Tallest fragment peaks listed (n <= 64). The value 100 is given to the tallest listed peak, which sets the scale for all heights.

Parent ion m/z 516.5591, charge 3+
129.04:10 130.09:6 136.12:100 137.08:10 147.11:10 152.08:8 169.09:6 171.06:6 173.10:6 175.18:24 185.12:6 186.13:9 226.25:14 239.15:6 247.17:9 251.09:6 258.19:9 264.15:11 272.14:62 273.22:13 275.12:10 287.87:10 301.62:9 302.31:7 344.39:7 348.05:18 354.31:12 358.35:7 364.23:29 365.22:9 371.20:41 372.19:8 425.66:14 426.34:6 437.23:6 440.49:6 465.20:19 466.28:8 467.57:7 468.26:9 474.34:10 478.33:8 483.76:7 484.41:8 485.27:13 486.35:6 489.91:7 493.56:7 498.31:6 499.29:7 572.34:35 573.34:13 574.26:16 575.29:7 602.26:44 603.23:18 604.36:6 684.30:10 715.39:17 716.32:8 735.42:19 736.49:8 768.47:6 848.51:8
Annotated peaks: 175.18 (y1), 371.20 (y3), 186.13 (y3++), 485.27 (y4), 572.34 (y5), 735.42 (y6), 848.51 (y7), 272.14 (b6+++), 468.26 (y4-NH3), 465.20 (b4-H3PO4), 602.26 (b5-H3PO4), 301.62 (b5-H3PO4++), 715.39 (b6-H3PO4), 358.35 (b6-H3PO4++), 136.12 (Imm-Y), 372.19 (y3 iso1), 466.28 (b4-H3PO4 iso1), 573.34 (y5 iso1), 603.23 (b5-H3PO4 iso1), 716.32 (b6-H3PO4 iso1), 736.49 (y6 iso1)
Match: S[+79.9663]EEHHLYSNPVR (confidence 99%)
Chemical formula: C63H95N20O24P; Precursor mass error: -0.7 ppm; Share of listed intensity explained: 55%; Protein's organism: Mus musculus; Measured neutral mass: 1546.655 Da; Order not shown by the fragments: S1-H5, P10-V11

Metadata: The origin of the sample is Mus musculus. The peptides were measured on Orbitrap Fusion Lumos. Fragment tolerance: 0.5 m/z.